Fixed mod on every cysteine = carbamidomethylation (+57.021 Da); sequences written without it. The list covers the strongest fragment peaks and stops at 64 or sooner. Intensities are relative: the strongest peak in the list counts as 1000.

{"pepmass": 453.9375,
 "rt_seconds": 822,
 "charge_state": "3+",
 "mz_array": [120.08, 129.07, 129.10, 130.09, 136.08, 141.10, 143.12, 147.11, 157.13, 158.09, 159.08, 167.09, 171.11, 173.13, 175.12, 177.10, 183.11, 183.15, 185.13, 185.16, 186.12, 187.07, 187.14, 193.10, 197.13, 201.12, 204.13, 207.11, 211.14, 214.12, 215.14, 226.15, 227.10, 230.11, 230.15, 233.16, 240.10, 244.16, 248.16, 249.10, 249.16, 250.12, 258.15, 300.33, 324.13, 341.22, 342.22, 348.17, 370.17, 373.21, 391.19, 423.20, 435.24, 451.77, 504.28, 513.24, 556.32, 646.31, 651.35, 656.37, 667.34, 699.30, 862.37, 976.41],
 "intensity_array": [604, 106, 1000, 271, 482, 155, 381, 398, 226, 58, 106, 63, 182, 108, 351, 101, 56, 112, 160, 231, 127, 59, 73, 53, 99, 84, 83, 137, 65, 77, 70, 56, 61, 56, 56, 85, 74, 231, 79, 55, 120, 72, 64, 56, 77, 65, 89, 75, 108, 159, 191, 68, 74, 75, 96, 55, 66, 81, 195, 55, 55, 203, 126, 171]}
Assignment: no reliable match
Neutral mass: 1358.791 Da

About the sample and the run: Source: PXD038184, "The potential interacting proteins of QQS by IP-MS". Taxonomy: Arabidopsis thaliana. Protease used: trypsin. Instrument and fragmentation method: LTQ, HCD.